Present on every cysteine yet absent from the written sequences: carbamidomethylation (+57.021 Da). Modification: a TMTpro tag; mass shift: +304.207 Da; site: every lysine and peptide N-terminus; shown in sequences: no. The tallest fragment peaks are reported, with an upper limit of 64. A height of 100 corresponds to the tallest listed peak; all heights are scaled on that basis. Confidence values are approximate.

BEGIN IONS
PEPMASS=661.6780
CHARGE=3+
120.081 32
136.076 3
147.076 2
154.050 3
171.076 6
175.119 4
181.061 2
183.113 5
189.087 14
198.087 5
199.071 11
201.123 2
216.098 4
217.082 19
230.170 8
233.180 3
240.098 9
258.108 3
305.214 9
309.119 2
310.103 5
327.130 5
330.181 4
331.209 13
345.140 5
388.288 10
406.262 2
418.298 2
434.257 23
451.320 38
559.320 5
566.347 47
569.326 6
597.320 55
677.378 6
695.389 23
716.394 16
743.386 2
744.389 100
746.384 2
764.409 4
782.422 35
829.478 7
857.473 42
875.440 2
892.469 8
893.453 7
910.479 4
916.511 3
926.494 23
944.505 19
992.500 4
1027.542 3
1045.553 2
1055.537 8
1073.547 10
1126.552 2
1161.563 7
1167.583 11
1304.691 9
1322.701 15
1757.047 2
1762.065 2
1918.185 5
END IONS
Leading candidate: EYFLSEQSEDK - very strong
Modified residues: only the fixed ones; Matched intensity: 82%; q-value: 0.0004; Measured neutral mass: 1982.012 Da; Order taken from the database: none
Peak annotations: 451.32 -> y1 +K, 566.35 -> y2 +D, 695.39 -> y3 +E, 782.42 -> y4 +S, 910.48 -> y5 +Q, 1126.55 -> y7 +SE, 434.26 -> b1 +E, 597.32 -> b2 +Y, 744.39 -> b3 +F, 857.47 -> b4 +L, 944.51 -> b5 +S, 1073.55 -> b6 +E, 677.38 -> y3-H2O, 764.41 -> y4-H2O, 892.47 -> y5-H2O, 893.45 -> y5-NH3, 926.49 -> b5-H2O, 1055.54 -> b6-H2O, 406.26 -> a1, 569.33 -> a2, 716.39 -> a3, 829.48 -> a4, 916.51 -> a5, 1045.55 -> a6, 183.11 -> LS-H2O internal, 189.09 -> SE-CO internal, 198.09 -> QS-H2O internal, 199.07 -> SE-H2O internal, 201.12 -> LS internal, 216.10 -> QS internal, 217.08 -> SE internal, 240.10 -> EQ-H2O internal, 258.11 -> EQ internal, 327.13 -> SEQ-H2O internal, 345.14 -> SEQ internal, 120.08 -> imm F, 136.08 -> imm Y, 305.21 -> intact tag

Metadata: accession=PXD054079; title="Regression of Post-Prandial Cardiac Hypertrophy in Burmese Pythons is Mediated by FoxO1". Sample species: Python bivittatus. The sample: material: heart ventricle tissue; mixed: pooled feeding timepoints (TMT multiplex). The enzyme used for digestion was trypsin. Spectra from Q Exactive HF-X. Charge deconvolution was applied to those fragments whose charge was readable.